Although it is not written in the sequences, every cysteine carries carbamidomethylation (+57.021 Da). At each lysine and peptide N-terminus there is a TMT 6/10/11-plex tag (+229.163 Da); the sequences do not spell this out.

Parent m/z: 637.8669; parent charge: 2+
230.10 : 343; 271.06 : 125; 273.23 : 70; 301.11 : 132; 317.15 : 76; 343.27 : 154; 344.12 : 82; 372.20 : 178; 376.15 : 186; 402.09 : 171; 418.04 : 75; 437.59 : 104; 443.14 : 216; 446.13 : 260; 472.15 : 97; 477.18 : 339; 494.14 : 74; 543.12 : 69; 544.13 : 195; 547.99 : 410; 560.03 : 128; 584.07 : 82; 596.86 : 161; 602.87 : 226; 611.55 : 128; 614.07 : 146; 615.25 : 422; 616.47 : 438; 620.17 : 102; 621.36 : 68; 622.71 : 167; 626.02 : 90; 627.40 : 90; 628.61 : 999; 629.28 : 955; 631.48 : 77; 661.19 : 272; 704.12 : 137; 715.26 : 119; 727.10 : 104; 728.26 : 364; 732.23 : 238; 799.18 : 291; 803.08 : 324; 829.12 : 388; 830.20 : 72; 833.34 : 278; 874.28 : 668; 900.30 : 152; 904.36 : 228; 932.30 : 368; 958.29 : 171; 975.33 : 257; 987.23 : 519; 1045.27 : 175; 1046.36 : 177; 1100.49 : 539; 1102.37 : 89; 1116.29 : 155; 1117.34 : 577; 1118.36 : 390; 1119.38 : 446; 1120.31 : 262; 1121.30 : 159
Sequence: SENSGVAILR
Match confidence: 99%
Precursor mass error: -0.0 ppm
Intensity explained: 31%
Backbone bonds with an ion: 8 of 9
Organism: Mus musculus
Residues whose order the peaks leave open: S4-G5
Explained peaks: y(2)-NH3 at 271.06; b(1) at 317.15; a(2) at 418.04; b(2) at 446.13; y(4) at 472.15; b(3)-NH3 at 543.12; b(3) at 560.03; prec-H2O^2 at 628.61; b(5) at 704.12; y(7) at 715.26; b(6) at 803.08; y(8) at 829.12; y(8) isotope at 830.20; b(7) at 874.28; y(9) at 958.29; b(8) at 987.23; b(9) at 1100.49

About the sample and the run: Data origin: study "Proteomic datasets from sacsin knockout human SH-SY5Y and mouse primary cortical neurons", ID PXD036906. Organism of origin: Mus musculus. Protease used: trypsin. The peptide ions were fragmented by CID. Fragment tolerance: 0.5 m/z.